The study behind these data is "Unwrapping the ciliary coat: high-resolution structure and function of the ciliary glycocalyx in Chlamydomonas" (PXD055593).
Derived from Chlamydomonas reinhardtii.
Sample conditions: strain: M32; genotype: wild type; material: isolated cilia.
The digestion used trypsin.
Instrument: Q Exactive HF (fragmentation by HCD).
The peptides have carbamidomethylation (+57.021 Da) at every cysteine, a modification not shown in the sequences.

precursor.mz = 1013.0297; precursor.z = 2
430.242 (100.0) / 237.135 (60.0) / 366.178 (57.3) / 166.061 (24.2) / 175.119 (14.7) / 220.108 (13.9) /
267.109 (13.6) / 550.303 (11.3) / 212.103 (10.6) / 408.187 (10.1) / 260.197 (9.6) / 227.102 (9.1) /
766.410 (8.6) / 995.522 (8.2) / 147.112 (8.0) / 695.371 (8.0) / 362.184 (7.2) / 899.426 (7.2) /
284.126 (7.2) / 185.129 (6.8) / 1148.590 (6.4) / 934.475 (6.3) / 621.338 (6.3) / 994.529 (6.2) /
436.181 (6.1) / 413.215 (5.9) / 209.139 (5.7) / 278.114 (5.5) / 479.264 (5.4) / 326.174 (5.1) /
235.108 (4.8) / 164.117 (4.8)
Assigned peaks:
147.112	y1
260.197	y2
695.371	y6
766.410	y7
994.529	y9
1148.590	y11
237.135	b2
366.178	b3
479.264	b4
550.303	b5
621.338	b6
934.475	b9
209.139	a2
185.129	LA internal
227.102	PE internal
235.108	YA internal
267.109	HE internal
278.114	NY internal
284.126	GPE internal
326.174	PEV internal
436.181	ASNY internal
Call: VHELAAQQGPEVASNYALK
Confidence in the match: high, 99%
Calculated mass: 2024.0327 Da | Precursor error: +6.0 ppm | Explained intensity: 55% | Backbone bonds with an ion: 12 of 18 | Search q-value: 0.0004 | Protein: Intraflagellar transport protein 172 (IFT172, Q5DM57) | Protein positions: 1442-1460 | Species: Chlamydomonas reinhardtii | Measured neutral mass: 2024.045 Da | Residues the ladder does not order: V1-H2, E11-V12, S14-A17